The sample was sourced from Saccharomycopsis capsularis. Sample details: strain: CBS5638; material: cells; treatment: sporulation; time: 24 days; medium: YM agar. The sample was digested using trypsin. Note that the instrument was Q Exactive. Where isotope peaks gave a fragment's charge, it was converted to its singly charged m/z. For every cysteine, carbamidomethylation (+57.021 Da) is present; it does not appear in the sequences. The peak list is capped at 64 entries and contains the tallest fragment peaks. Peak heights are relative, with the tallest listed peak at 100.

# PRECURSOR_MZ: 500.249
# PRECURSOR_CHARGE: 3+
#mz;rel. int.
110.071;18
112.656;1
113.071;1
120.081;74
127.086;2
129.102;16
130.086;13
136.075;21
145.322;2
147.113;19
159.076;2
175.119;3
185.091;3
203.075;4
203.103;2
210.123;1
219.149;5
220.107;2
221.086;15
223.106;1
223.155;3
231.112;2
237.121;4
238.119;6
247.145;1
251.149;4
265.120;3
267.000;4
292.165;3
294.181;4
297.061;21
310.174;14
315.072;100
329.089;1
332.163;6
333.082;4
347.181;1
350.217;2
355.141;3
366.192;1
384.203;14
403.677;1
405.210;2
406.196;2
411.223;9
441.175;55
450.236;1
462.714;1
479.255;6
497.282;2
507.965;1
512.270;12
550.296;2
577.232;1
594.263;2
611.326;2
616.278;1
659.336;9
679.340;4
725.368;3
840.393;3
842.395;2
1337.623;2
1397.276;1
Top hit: FVHLNNDFTTYK [near certain]
Modified residues: none | Backbone bonds with an ion: 10 of 11 | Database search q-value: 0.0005 | Stretches of unproven order: F1-V2
Ions assigned:
- 110.071: Imm-H
- 120.081: Imm-F
- 129.102: y_1-H2O
- 130.086: y_1-NH3
- 136.075: Imm-Y
- 147.113: y_1
- 185.091: int(TT-H2O)
- 203.103: int(TT)
- 219.149: a_2
- 223.155: int(HL-CO)
- 247.145: b_2
- 251.149: int(HL)
- 292.165: y_2-H2O
- 310.174: y_2
- 350.217: int(VHL)
- 366.192: b_3-H2O
- 384.203: b_3
- 411.223: y_3
- 497.282: b_4
- 512.270: y_4
- 611.326: b_5
- 659.336: y_5
- 725.368: b_6
- 840.393: b_7